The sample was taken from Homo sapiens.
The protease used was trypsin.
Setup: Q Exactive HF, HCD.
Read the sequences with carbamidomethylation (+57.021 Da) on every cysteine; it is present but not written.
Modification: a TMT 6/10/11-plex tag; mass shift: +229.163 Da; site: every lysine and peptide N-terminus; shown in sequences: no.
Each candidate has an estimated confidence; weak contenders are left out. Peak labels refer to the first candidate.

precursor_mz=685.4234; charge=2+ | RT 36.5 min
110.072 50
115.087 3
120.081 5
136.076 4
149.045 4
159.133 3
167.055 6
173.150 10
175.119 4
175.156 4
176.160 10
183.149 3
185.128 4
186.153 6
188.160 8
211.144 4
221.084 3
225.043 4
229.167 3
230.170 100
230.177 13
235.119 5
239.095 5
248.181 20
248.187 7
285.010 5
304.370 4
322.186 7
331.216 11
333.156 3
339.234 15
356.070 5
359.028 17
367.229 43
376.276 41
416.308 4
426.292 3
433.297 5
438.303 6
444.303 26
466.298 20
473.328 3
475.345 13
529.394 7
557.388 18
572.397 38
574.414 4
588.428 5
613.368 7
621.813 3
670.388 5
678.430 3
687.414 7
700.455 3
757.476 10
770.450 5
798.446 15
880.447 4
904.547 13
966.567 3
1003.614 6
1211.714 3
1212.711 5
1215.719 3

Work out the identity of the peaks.
y1	376.276
y2	475.345
y3	572.397
y4	700.455
y5	757.476
y6	904.547
y7	1003.614
b1	367.229
b2	466.298
b3	613.368
b4	670.388
b5	798.446
a1	339.234
a2	438.303
a5	770.450
internal FGQ	333.156
imm H	110.072
imm F	120.081
tag ion	230.170

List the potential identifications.
#1 HVFGQPVK, probability 0.99

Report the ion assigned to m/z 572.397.
m/z 572.397 is due to y3, that is, the last 3 residues (PVK), charge 1+.

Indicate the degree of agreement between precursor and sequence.
The error is +2.8 ppm, given a calculated m/z of 685.4215.

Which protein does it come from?
Coronin-1B (CORO1B, Q9BR76), residues 14 to 21.